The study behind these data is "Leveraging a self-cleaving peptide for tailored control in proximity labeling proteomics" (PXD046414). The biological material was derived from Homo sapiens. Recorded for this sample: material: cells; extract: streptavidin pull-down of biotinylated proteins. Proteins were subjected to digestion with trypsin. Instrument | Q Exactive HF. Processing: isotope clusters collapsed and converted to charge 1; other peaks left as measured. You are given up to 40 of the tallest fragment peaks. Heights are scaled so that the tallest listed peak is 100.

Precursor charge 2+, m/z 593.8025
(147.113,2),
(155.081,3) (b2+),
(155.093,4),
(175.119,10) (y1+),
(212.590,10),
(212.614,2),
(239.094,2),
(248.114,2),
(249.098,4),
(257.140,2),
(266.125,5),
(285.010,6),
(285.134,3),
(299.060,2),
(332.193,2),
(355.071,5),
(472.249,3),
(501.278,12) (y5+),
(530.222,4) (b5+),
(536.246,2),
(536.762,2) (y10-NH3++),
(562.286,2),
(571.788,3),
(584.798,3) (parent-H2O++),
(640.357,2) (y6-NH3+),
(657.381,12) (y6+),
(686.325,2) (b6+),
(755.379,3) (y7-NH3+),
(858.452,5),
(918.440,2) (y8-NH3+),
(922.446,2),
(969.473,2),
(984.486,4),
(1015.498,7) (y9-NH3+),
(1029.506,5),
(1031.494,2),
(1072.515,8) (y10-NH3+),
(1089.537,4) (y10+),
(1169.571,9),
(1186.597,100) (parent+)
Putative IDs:
1. PGPYDRPGTAR	0.99
Mods: none; Elemental formula: C51H79N17O16; Share of listed intensity explained: 66%